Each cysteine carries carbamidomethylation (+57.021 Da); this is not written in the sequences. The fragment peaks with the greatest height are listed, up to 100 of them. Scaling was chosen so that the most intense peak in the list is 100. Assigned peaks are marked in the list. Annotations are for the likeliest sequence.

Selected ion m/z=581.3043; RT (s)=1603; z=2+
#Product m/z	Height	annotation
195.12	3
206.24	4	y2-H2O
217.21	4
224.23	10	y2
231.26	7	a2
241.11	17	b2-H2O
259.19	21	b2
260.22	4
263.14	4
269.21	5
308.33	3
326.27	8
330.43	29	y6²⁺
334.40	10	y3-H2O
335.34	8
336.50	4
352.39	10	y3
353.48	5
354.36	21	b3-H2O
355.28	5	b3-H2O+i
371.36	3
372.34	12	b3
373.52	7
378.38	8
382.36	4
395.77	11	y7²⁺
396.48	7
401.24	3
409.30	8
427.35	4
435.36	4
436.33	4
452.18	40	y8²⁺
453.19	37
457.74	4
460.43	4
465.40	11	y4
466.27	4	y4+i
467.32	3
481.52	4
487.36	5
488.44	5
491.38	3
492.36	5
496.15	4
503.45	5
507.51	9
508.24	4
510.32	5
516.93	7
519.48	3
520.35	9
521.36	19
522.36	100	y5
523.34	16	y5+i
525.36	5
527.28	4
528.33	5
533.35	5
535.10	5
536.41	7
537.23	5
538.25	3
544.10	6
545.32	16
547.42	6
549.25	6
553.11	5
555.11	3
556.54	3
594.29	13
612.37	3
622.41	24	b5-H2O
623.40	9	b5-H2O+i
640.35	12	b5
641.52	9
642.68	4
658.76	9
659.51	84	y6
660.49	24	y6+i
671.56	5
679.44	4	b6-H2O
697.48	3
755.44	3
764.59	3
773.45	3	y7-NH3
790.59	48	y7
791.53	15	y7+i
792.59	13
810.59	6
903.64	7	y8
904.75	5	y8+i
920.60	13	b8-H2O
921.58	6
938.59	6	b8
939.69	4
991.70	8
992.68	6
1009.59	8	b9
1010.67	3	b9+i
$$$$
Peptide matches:
- EEIMHGLQAK[Label:13C(6)] (99%)
Modifications: a heavy SILAC label on K10
Chemical formula: C43[13C]6H82N14O16S
Theoretical neutral mass: 1160.5955 Da
Precursor mass error: -1.3 ppm
Matched intensity: 59%
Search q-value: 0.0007
Protein: 26S proteasome regulatory subunit RPN5 (RPN5, Q12250)
Position in protein: 436-445
Precursor neutral mass: 1160.594 Da

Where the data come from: Organism: Saccharomyces cerevisiae. Recorded for this sample: material: cells; medium: synthetic complete medium (SILAC light/heavy); time: early logarithmic phase. Enzyme used for proteolysis: trypsin. The instrument was LTQ Orbitrap Velos, and the fragmentation method was CID. Fragment m/z values are accurate only to about 0.5.